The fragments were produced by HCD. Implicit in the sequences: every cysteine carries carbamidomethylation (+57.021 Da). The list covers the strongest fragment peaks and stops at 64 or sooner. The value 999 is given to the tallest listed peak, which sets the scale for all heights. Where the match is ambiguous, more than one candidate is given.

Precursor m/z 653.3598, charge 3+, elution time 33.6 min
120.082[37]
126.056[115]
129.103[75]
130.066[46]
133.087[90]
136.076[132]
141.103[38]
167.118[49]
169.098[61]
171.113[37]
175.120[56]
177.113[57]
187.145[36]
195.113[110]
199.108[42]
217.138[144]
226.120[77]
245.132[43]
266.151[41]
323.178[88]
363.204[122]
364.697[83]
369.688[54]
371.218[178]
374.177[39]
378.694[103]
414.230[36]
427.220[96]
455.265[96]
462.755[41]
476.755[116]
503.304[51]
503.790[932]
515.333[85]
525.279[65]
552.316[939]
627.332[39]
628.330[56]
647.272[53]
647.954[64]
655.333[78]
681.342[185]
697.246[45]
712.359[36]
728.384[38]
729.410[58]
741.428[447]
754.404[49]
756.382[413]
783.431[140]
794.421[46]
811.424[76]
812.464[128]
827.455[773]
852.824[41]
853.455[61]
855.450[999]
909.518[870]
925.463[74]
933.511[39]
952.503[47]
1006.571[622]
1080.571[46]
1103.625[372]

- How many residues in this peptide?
  Residue count: 18.

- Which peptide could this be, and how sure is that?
  AGPKSWQ[Deamidated]VPPPAPEVQIR [90%]

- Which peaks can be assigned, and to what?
  175.120 → y1
515.333 → y4
741.428 → y6
371.218 → y6++
812.464 → y7
909.518 → y8
455.265 → y8++
1006.571 → y9
503.790 → y9++
1103.625 → y10
552.316 → y10++
226.120 → b3
627.332 → b6
378.694 → b7++
855.450 → b8
952.503 → b9
476.755 → b9++
525.279 → b10++
794.421 → y14-NH3++
169.098 → b4-NH3++
369.688 → b7-H2O++
167.118 → internal PP-CO
195.113 → internal PP
266.151 → internal PPA
363.204 → internal PPPA